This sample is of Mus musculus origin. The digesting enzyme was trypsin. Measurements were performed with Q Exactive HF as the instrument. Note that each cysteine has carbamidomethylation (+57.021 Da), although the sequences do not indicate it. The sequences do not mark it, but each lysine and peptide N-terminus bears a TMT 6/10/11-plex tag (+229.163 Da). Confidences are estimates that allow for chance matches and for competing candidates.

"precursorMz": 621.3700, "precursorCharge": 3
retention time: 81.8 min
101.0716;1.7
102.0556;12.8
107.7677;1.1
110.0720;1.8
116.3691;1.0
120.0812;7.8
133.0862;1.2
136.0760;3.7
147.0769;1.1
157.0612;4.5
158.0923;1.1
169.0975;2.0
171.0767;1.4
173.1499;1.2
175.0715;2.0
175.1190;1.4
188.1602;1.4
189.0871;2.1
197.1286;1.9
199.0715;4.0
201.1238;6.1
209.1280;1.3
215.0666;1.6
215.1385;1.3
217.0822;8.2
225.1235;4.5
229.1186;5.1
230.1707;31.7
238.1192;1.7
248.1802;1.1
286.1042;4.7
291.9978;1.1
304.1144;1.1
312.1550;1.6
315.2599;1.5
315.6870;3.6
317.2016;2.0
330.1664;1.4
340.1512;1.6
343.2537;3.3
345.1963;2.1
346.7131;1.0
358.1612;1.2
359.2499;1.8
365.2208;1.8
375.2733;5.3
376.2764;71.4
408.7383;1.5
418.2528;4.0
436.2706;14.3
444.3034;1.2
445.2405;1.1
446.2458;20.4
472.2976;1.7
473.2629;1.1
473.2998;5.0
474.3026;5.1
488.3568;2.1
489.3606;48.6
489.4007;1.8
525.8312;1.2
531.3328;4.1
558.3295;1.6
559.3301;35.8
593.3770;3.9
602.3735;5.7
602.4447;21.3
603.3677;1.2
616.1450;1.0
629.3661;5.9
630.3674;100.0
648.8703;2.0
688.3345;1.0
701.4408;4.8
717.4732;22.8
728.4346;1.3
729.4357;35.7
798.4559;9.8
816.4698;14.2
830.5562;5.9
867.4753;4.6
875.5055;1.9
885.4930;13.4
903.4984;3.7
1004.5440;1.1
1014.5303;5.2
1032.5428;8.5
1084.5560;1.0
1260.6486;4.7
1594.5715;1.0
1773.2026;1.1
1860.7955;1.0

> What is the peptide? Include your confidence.
SELAVSSELDLLK
Match confidence: secure

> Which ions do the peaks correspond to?
376.2764 is y1 | 489.3606 is y2 | 602.4447 is y3 | 717.4732 is y4 | 830.5562 is y5 | 317.2016 is b1 | 446.2458 is b2 | 559.3301 is b3 | 630.3674 is b4 | 729.4357 is b5 | 816.4698 is b6 | 903.4984 is b7 | 1032.5428 is b8 | 1260.6486 is b10 | 359.2499 is y1-17 | 558.3295 is y8-18(2+) | 798.4559 is b6-18 | 885.4930 is b7-18 | 1014.5303 is b8-18 | 418.2528 is a2 | 531.3328 is a3 | 602.3735 is a4 | 701.4408 is a5 | 875.5055 is a7 | 1004.5440 is a8 | 147.0769 is int. SS-28 | 157.0612 is int. SS-18 | 175.0715 is int. SS | 189.0871 is int. SE-28 | 199.0715 is int. SE-18 | 201.1238 is int. LD-28 | 217.0822 is int. SE | 229.1186 is int. LD | 286.1042 is int. SSE-18 | 304.1144 is int. SSE | 312.1550 is int. SEL-18 | 330.1664 is int. SEL | 340.1512 is int. ELD-18 | 358.1612 is int. ELD | 102.0556 is Imm-E | 230.1707 is whole tag

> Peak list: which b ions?
b1, b2, b3, b4, b5, b6, b7, b8 and b10.